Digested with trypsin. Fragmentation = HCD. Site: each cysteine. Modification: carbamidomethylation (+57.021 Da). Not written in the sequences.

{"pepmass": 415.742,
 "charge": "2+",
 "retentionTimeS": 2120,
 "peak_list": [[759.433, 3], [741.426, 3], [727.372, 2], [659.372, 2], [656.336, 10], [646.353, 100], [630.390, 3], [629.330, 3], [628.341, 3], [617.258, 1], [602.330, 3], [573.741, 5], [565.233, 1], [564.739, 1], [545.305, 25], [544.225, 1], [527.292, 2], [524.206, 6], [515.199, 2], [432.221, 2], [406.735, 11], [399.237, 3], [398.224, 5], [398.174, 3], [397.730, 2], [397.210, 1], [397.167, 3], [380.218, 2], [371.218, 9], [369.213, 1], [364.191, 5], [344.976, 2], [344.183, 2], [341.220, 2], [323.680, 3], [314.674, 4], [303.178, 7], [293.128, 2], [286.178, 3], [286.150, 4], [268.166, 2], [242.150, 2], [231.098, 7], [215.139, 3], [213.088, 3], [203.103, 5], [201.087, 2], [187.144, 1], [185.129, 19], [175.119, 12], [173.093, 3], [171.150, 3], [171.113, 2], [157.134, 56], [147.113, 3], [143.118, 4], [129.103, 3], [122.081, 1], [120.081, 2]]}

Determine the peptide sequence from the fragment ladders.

The 2+ precursor ion, m/z 415.742, has neutral mass 829.469 Da.

Reading the y ions from the C-terminus, with water plus a proton (19.018) as the start:
y1 175.119: +156.101 = R
y2 303.178: +128.059 = Q
y4 545.305: +242.127 = a mass that would fit E + L/I, or K + N
y5 646.353: +101.048 = T
y6 759.433: +113.080 = L/I
From the final y ion to the whole peptide (MH+): 71.04 = A

b series read N-terminus first; origin at a proton (1.007):
b2 185.129: +184.122 = a mass that would fit A + L/I
b3 286.178: +101.049 = T

That gives ALT<gap 242.127>QR; these steps do not settle the rest. Leu and Ile weigh the same, so both are written L.

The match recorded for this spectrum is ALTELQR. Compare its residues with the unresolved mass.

242.127: EL, 242.127 by calculation
Peptide mass: 829.466 Da (calculated).

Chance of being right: 98%
Peak assignments: 646.353 -> y5; 157.134 -> a2; 545.305 -> y4; 185.129 -> b2; 175.119 -> y1; 406.735 -> parent-18(2+); 371.218 -> y6-18(2+); 303.178 -> y2; 231.098 -> internal-TE; 203.103 -> internal-TE-28; 286.150 -> y2-17; 314.674 -> y5-18(2+); 629.330 -> y5-17; 628.341 -> y5-18; 215.139 -> internal-LT; 323.680 -> y5(2+); 399.237 -> y3-17; 759.433 -> y6; 213.088 -> internal-TE-18; 741.426 -> y6-18; 286.178 -> b3; 268.166 -> b3-18; 242.150 -> internal-LQ; 527.292 -> y4-18; 344.183 -> internal-LTE; 397.210 -> b4-18; 187.144 -> internal-LT-28